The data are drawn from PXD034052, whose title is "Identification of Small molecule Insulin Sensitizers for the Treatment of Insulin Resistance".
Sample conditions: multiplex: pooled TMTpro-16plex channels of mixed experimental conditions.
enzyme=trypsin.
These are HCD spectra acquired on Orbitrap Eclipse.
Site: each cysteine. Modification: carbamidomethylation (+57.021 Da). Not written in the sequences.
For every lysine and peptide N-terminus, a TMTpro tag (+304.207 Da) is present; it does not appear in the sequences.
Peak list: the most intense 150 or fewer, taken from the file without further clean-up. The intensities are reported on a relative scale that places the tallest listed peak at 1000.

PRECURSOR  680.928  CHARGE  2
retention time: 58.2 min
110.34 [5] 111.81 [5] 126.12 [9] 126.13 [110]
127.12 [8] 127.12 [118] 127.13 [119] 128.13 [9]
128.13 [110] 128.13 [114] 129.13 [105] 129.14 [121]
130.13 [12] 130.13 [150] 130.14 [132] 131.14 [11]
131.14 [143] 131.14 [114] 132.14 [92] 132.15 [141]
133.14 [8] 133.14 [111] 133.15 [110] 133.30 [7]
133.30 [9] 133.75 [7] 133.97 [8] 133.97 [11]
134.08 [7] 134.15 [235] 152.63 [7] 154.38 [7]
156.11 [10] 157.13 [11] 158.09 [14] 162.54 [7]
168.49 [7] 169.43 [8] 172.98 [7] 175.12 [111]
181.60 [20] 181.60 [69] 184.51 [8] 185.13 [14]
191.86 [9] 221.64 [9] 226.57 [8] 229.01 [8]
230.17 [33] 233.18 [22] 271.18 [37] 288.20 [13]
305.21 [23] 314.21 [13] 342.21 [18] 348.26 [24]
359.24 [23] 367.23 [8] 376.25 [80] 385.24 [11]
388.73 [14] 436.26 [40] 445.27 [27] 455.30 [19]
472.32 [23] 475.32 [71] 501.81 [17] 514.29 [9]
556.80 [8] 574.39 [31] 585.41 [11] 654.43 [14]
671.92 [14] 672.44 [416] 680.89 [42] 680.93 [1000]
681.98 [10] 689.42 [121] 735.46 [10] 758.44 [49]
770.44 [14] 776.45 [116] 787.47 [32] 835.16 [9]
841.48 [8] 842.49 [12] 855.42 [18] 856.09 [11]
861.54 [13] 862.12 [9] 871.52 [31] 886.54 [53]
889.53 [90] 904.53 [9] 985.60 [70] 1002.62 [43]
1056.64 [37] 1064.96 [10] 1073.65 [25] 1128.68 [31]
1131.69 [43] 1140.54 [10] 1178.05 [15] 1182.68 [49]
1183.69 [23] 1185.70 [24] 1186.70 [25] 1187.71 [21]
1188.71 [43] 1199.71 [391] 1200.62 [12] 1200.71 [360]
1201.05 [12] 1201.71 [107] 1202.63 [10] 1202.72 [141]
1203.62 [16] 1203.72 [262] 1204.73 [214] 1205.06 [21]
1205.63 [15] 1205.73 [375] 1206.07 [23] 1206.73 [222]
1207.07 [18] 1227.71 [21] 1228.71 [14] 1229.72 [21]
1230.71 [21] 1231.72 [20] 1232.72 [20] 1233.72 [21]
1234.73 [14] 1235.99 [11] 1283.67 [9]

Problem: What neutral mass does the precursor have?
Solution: M = (m/z − 1.00728) × 2 = 1359.841 Da.

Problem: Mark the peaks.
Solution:
126.12,tag reporter
126.13,tag reporter
127.12,tag reporter
127.12,tag reporter
127.13,tag reporter
128.13,tag reporter
128.13,tag reporter
128.13,tag reporter
129.13,tag reporter
129.14,tag reporter
130.13,tag reporter
130.13,tag reporter
130.14,tag reporter
131.14,tag reporter
131.14,tag reporter
131.14,tag reporter
132.14,tag reporter
132.15,tag reporter
133.14,tag reporter
133.14,tag reporter
133.15,tag reporter
134.15,tag reporter
157.13,internal LA-CO
158.09,y1-NH3
175.12,y1
185.13,internal LA
271.18,y2-NH3
288.20,y2
305.21,whole tag
314.21,internal SIL
342.21,y3-NH3
348.26,a1
359.24,y3
376.25,b1
385.24,internal SILA
455.30,y4-NH3
472.32,y4
475.32,b2
574.39,b3
585.41,y5
654.43,y6-H2O
671.92,precursor-H2O(2+)
672.44,y6
680.93,precursor(2+)
689.42,b4
758.44,b5-H2O
770.44,y7-NH3
776.45,b5
787.47,y7
861.54,a6
871.52,b6-H2O
886.54,y8
889.53,b6
985.60,y9
1002.62,b7
1073.65,b8

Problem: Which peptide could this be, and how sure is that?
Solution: AVVDSILAIR, probability 99%

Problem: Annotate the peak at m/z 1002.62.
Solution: The ion at m/z 1002.62 is b7, corresponding to the first 7 residues (AVVDSIL), charge 1+.

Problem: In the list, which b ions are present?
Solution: b1, b2, b3, b4, b5, b6, b7 and b8.

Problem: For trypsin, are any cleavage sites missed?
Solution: It has none.

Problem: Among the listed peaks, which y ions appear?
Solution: y1, y2, y3, y4, y5, y6, y7, y8 and y9.